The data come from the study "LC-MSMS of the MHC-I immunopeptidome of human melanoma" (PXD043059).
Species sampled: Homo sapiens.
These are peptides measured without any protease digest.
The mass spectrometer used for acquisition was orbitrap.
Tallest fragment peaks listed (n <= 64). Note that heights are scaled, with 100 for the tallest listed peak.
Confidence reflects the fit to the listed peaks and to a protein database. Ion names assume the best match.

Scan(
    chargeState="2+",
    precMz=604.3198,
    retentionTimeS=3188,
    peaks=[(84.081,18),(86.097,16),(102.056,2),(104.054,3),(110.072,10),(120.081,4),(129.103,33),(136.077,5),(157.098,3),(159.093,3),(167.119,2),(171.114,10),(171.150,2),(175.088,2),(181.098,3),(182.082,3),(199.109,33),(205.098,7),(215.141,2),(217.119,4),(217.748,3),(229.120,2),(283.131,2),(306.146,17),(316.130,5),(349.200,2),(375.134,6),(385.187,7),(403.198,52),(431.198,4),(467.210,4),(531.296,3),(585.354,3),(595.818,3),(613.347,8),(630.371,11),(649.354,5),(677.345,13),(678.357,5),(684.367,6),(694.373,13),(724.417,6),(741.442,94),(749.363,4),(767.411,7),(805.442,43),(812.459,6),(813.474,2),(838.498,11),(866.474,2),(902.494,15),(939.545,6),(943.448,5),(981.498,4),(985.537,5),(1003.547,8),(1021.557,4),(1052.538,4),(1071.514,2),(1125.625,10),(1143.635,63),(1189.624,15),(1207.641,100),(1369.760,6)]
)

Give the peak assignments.
1207.641: precursor; 741.442: b(6)-CH4SO; 403.198: y(3); 805.442: b(6); 84.081: immonium K-NH3; 306.146: y(2); 86.097: immonium L/I; 902.494: b(7); 677.345: b(5); 838.498: b(7)-CH4SO; 613.347: b(5)-CH4SO; 1003.547: b(8); 205.098: y(1); 385.187: y(3)-H2O; 939.545: b(8)-CH4SO; 136.077: immonium Y; 985.537: b(8)-H2O; 649.354: a(5); 467.210: b(3); 159.093: immonium W; 531.296: y(4); 104.054: immonium M

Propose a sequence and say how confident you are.
#1 RM(+15.99)YPLKPTW [very strong, 99%]

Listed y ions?
y1, y2, y3 and y4.